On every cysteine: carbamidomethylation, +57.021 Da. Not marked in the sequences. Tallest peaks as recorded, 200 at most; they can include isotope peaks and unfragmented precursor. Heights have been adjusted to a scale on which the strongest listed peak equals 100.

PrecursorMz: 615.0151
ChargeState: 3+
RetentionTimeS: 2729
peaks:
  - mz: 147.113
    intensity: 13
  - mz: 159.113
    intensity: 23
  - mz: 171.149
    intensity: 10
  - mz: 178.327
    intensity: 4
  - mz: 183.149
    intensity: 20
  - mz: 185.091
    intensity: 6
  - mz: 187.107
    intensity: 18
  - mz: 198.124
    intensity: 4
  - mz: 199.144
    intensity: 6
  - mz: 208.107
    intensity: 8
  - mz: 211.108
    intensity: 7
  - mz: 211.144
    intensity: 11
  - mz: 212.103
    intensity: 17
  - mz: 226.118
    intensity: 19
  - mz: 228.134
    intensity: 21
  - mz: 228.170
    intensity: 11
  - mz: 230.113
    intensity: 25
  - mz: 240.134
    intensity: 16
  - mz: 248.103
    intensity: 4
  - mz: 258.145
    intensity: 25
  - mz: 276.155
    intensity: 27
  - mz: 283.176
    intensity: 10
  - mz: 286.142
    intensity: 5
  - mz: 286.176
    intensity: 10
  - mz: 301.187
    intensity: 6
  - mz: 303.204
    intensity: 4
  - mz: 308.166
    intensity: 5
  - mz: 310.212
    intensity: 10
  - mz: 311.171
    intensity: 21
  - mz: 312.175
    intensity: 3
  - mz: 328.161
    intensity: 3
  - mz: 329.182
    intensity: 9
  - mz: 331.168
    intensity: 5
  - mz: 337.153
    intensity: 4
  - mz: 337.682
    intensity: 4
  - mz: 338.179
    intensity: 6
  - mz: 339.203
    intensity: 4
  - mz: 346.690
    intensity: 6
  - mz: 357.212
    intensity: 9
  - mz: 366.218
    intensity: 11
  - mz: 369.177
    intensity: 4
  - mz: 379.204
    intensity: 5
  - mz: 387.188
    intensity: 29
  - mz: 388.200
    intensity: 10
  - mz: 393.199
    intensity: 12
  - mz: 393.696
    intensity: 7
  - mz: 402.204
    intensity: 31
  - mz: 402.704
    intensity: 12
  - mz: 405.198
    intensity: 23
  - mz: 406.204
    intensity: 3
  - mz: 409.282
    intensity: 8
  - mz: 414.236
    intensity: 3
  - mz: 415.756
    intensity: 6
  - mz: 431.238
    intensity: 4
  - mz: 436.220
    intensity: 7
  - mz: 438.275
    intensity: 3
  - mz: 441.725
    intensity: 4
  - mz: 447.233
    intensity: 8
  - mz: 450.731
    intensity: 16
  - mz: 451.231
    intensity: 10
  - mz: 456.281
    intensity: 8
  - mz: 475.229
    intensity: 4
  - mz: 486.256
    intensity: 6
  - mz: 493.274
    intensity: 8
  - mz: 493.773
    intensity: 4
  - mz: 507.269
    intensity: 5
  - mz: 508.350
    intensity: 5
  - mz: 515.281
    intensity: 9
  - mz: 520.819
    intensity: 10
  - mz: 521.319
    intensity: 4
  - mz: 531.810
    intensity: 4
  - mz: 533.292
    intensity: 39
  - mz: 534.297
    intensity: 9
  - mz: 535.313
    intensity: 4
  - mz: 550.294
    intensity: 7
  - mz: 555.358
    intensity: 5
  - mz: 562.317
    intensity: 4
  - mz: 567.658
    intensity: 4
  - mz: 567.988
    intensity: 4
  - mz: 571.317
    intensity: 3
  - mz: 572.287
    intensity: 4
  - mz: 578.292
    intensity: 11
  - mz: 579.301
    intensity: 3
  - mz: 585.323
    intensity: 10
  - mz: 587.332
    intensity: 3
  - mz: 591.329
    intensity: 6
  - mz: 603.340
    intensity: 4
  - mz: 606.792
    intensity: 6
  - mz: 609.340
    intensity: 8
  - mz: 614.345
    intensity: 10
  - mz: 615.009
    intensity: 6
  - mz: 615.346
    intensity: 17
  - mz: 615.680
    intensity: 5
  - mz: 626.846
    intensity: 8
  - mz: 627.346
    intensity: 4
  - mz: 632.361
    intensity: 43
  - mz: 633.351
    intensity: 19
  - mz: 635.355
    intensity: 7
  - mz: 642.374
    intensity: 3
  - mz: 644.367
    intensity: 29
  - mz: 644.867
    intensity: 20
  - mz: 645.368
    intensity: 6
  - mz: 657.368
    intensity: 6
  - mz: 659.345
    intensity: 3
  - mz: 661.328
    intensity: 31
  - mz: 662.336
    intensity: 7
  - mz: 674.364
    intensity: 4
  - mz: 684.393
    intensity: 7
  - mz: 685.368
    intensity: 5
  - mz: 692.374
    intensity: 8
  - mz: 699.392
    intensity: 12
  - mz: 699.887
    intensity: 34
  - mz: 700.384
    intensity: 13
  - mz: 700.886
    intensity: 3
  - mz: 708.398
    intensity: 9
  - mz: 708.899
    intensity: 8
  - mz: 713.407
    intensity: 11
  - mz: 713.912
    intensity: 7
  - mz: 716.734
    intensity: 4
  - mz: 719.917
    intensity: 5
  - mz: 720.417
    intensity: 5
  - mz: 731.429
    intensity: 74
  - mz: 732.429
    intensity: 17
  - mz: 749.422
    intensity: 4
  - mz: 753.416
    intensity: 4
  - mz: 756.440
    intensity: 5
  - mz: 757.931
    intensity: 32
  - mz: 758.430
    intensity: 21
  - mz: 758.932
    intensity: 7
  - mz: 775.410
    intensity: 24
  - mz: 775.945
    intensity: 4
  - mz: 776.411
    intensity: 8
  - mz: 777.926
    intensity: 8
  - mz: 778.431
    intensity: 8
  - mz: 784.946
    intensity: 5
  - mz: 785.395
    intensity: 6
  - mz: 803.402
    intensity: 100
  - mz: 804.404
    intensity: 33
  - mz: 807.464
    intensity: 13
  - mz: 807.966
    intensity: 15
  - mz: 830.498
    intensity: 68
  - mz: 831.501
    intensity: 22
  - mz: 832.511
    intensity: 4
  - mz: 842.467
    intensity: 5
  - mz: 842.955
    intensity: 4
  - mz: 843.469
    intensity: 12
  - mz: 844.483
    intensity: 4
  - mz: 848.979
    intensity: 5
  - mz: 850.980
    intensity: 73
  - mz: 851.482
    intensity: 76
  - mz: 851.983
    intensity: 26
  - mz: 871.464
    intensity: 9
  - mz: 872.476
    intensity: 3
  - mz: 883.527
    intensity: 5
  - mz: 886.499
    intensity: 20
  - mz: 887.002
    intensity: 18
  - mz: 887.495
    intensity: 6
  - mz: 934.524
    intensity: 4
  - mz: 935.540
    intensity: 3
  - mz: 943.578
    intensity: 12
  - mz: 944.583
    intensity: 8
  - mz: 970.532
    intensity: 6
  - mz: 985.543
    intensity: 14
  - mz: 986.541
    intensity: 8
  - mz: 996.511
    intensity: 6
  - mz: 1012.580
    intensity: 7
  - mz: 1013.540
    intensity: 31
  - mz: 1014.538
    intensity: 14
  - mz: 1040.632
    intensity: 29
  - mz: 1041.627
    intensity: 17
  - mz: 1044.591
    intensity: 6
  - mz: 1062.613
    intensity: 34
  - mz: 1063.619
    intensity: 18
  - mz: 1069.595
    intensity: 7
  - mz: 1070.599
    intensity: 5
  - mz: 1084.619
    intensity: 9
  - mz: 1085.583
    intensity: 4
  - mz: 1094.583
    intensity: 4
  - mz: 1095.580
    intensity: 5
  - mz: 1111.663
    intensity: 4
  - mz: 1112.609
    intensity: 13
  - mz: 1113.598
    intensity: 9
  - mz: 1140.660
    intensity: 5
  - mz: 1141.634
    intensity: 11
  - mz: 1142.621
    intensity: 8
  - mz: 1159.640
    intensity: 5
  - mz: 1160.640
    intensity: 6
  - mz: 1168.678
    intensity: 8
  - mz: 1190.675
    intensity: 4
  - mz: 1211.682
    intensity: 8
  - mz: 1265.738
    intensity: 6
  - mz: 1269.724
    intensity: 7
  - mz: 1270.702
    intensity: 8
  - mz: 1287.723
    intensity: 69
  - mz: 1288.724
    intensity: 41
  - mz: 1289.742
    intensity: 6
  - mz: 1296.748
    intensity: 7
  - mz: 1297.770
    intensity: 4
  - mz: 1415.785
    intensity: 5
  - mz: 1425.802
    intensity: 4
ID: none found
Measured neutral mass: 1842.023 Da

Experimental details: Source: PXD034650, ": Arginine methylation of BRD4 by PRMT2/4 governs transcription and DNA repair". Sampled organism(s): Homo sapiens. The sample: strain: HEK293T; material: Myc-BRD4 immunoprecipitate gel band; genotype: overexpression of Myc-BRD4. The proteins underwent trypsin digestion. Run on Orbitrap Fusion Lumos, fragmented with HCD.